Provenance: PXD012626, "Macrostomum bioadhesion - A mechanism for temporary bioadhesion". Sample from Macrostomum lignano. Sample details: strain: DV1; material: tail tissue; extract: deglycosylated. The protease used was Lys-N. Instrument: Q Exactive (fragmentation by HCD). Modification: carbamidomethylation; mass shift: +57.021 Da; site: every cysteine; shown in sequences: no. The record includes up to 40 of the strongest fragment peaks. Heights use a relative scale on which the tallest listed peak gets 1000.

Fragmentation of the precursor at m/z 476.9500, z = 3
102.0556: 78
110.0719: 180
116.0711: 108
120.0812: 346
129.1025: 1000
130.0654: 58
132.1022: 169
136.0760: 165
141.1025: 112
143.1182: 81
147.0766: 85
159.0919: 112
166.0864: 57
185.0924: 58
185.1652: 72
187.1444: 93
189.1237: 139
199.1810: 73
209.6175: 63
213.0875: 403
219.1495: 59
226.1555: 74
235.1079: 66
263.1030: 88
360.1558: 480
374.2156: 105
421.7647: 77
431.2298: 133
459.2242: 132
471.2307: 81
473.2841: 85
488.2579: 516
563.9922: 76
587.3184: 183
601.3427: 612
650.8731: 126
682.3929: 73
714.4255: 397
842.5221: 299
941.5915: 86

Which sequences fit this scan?
KPDFVKIINARQ, very strong

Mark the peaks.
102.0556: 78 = unknown
110.0719: 180 = unknown
116.0711: 108 = unknown
120.0812: 346 = F immonium
129.1025: 1000 = unknown
130.0654: 58 = unknown
132.1022: 169 = unknown
136.0760: 165 = unknown
141.1025: 112 = unknown
143.1182: 81 = unknown
147.0766: 85 = y1
159.0919: 112 = unknown
166.0864: 57 = unknown
185.0924: 58 = int(PD-CO)
185.1652: 72 = unknown
187.1444: 93 = unknown
189.1237: 139 = unknown
199.1810: 73 = unknown
209.6175: 63 = unknown
213.0875: 403 = int(PD)
219.1495: 59 = unknown
226.1555: 74 = b2
235.1079: 66 = int(DF-CO)
263.1030: 88 = int(DF)
360.1558: 480 = int(PDF)
374.2156: 105 = y3
421.7647: 77 = y7(2+)
431.2298: 133 = unknown
459.2242: 132 = int(PDFV)
471.2307: 81 = unknown
473.2841: 85 = unknown
488.2579: 516 = unknown
563.9922: 76 = unknown
587.3184: 183 = b5
601.3427: 612 = y5
650.8731: 126 = y11(2+)
682.3929: 73 = unknown
714.4255: 397 = y6
842.5221: 299 = y7
941.5915: 86 = b8

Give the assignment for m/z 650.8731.
m/z 650.8731 = y11(2+); the last 11 residues (PDFVKIINARQ), charge 2+.

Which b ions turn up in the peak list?
b2, b5 and b8.

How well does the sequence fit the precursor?
Since the calculated m/z is 476.9489, the error works out to +2.3 ppm.